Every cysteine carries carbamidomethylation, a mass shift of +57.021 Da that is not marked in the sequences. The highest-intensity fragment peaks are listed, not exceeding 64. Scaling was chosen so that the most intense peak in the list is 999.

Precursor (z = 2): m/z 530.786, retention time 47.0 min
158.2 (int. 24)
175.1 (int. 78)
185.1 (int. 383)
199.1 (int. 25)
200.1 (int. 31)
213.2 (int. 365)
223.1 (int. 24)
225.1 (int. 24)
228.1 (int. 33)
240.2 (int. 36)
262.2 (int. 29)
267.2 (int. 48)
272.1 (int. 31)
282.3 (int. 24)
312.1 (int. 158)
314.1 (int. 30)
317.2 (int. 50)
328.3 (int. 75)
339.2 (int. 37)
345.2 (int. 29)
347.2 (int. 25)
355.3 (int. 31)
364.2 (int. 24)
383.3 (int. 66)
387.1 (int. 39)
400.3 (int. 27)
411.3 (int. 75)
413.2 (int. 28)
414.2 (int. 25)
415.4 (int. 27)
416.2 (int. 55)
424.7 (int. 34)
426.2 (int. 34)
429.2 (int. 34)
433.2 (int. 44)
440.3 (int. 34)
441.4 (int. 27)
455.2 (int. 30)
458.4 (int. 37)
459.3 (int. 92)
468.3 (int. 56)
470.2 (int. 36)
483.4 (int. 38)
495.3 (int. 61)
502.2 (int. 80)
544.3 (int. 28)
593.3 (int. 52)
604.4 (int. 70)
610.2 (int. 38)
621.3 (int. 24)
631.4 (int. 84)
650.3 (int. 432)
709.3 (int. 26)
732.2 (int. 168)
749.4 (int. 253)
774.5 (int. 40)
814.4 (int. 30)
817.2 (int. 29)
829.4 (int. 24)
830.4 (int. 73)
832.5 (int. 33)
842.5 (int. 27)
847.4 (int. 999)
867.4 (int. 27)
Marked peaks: 175.1 [y1 +R] | 262.2 [y2 +S] | 433.2 [y4 +GN] | 593.3 [y5 +C] | 650.3 [y6 +G] | 749.4 [y7 +V] | 213.2 [b2 +VL] | 312.1 [b3 +V] | 411.3 [b4 +V] | 468.3 [b5 +G] | 732.2 [y7-NH3] | 830.4 [y8-H2O] | 610.2 [b6-H2O] | 185.1 [a2] | 383.3 [a4]
Peptide candidates: {"VLVVGCGNSR": "confident"}
PTMs: only the fixed ones
Chemical formula: C43H77N15O14S
Bond coverage: 7 of 9
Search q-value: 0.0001
Source protein: Methyltransferase domain family protein (CGC20_24090, A0A3S5H5M0)
Organism: Leishmania donovani
Measured neutral mass: 1059.557 Da
Stretches of unproven order: V1-L2, G7-N8

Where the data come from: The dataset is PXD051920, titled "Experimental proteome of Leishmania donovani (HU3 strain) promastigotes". This one is from Leishmania donovani. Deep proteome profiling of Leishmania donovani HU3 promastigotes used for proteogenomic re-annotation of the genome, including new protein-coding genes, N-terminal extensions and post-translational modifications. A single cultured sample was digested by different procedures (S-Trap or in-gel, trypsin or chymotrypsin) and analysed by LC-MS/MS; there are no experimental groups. The sample was digested using trypsin. Instrument: LTQ Orbitrap Velos. The fragment scans are low resolution (about ±0.5 m/z).